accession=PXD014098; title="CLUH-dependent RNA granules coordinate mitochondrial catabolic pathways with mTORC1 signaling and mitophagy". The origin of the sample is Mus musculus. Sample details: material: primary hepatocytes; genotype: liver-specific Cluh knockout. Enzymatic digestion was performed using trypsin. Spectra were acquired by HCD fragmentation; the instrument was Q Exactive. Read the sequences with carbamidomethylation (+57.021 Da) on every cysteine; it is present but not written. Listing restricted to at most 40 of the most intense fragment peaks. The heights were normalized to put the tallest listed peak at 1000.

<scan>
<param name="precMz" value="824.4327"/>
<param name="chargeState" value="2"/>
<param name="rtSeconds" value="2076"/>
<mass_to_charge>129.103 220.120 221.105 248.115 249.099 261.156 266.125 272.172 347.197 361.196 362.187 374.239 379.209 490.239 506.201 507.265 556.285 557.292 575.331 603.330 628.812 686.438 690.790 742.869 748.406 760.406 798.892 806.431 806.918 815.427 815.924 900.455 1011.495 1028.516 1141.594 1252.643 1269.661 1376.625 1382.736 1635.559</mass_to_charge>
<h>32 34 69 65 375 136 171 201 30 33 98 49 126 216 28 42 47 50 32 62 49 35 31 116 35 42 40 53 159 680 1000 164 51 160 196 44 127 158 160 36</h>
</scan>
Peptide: QHLQIQSSQSHLNK (near certain, 99%)
PTMs: none; Chemical formula: C69H114N24O23; Precursor error: +1.2 ppm; Intensity explained: 81%; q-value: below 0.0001; Protein match: Glycine N-acyltransferase (Glyat, Q91XE0); Position in protein: 100-113; Measured neutral mass: 1646.851 Da
Annotation: y2 261.16, y3 374.24, y8 900.46, y9 1028.52, y10 1141.59, y11 1269.66, y12 1382.74, y13++ 760.41, b2 266.13, b3 379.21, b4 507.27, b6 748.41, y1-H2O 129.10, y9-NH3 1011.50, y11-NH3 1252.64, b2-H2O 248.12, b2-NH3 249.10, b3-H2O 361.20, b3-NH3 362.19, b4-NH3 490.24, b5-NH3 603.33, b11-H2O++ 628.81, b13-NH3++ 742.87, precursor-H2O++ 815.43, precursor-NH3++ 815.92